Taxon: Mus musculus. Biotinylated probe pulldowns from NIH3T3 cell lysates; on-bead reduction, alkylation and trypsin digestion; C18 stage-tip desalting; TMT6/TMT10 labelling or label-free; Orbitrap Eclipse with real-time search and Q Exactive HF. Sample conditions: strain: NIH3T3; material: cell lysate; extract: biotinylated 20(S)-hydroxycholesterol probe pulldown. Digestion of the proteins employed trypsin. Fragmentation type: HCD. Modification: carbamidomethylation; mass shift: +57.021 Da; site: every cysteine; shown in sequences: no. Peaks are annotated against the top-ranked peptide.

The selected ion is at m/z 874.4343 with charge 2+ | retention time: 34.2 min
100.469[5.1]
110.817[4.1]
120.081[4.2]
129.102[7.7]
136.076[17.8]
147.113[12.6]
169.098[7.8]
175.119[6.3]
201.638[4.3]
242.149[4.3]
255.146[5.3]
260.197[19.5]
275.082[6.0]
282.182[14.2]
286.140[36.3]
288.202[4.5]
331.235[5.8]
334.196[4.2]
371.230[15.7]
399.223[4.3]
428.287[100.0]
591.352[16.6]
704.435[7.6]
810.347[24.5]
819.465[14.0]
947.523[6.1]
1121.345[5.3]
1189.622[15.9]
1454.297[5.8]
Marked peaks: y1 at 147.11, y2 at 260.20, y3 at 331.24, y4 at 428.29, y5 at 591.35, y6 at 704.44, y7 at 819.47, y8 at 947.52, y10 at 1189.62, b3 at 286.14, b4 at 399.22, y1-H2O at 129.10, a4 at 371.23, internal-PA at 169.10, internal-CN at 275.08, internal-PAL at 282.18, Y immonium at 136.08
Possible sequences:
  IGDLCNQQDLYPALK - very strong, 99%
PTMs: only the fixed ones
Elemental formula: C76H122N20O25S
Mass error: -4.0 ppm
Bond coverage: 11 of 14
From protein: Sterol-4-alpha-carboxylate 3-dehydrogenase, decarboxylating (Nsdhl, Q9R1J0)
Protein positions: 71-85
Taxon: Mus musculus
Neutral mass: 1746.854 Da
Peptide ends: one end was not made by the enzyme
Order not fixed by the main ion series: I1-D3, N6-Q7